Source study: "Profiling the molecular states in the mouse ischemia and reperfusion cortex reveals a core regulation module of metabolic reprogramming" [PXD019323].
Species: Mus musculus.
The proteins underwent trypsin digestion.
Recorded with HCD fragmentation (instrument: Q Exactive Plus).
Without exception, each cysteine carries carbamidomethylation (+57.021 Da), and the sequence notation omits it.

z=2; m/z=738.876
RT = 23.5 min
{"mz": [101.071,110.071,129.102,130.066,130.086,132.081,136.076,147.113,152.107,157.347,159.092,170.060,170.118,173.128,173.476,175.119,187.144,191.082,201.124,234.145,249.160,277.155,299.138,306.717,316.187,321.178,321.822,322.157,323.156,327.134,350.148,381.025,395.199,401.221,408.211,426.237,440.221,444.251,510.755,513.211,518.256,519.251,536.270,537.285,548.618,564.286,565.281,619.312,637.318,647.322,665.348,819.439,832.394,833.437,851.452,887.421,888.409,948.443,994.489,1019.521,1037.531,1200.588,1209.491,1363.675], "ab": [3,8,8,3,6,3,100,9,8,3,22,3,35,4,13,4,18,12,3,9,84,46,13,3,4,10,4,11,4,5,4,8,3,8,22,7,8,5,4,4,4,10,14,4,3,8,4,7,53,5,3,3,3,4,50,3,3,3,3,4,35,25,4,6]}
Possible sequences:
1. IYYWK[hydroxyisobutyryl]TQSSSK (90%)
Modified residues: hydroxyisobutyrylation on K5
Monoisotopic mass: 1475.7296 Da
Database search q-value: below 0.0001
Source protein: Neuronal cell adhesion molecule (Nrcam, Q810U4)
Location: 877-887
Organism: Mus musculus
Measured neutral mass: 1475.737 Da
Order taken from the database: none
Ions assigned: y(1) = 147.113, y(2) = 234.145, y(3) = 321.178, y(4) = 408.211, y(5) = 536.270, y(6) = 637.318, y(7) = 851.452, y(8) = 1037.531, y(9) = 1200.588, y(10) = 1363.675, b(2) = 277.155, b(3) = 440.221, y(1)-H2O = 129.102, y(1)-NH3 = 130.086, y(5)-H2O = 518.256, y(6)-H2O = 619.312, y(7)-H2O = 833.437, y(8)-H2O = 1019.521, y(8)-NH3++ = 510.755, a(2) = 249.160, YY-CO internal = 299.138, K[hydroxyisobutyryl]T internal = 316.187, YY internal = 327.134, WK[hydroxyisobutyryl] internal = 401.221, YWK[hydroxyisobutyryl] internal = 564.286, imm Q = 101.071, imm Y = 136.076, imm W = 159.092